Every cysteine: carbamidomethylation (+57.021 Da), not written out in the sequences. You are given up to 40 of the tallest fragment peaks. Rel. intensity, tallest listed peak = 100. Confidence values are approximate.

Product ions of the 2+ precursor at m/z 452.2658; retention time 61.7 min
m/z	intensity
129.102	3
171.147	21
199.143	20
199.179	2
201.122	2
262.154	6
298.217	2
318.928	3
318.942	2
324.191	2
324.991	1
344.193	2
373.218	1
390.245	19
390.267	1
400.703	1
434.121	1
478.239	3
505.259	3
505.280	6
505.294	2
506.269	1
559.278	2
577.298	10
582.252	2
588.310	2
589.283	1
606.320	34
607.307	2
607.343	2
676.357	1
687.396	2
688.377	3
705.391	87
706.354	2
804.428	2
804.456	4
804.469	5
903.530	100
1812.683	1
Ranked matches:
- VVVTDSRK | 99%
Mods: none | Molecular formula: C38H70N12O13 | Theoretical neutral mass: 902.5185 Da | Error: -1.6 ppm | Backbone bonds with an ion: 5 of 7 | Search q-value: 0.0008 | Source protein: Small ribosomal subunit protein bS16 (rpsP, P56023) | Residues: 19-26 | Taxon: Helicobacter pylori | Neutral mass: 902.517 Da | Stretches of unproven order: S6-K8
Peak annotations: y3 at 390.25; y4 at 505.28; y5 at 606.32; y6 at 705.39; y7 at 804.46; b2 at 199.14; b3 at 298.22; y1-H2O at 129.10; y3-NH3 at 373.22; y5-H2O at 588.31; y5-NH3 at 589.28; y6-H2O 2+ at 344.19; a2 at 171.15; prec at 903.53; int. VT at 201.12

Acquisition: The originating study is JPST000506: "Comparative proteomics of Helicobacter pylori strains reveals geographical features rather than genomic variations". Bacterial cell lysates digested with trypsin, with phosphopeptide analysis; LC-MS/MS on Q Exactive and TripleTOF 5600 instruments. Sample conditions: organism: Helicobacter pylori. The peptides result from digestion with trypsin.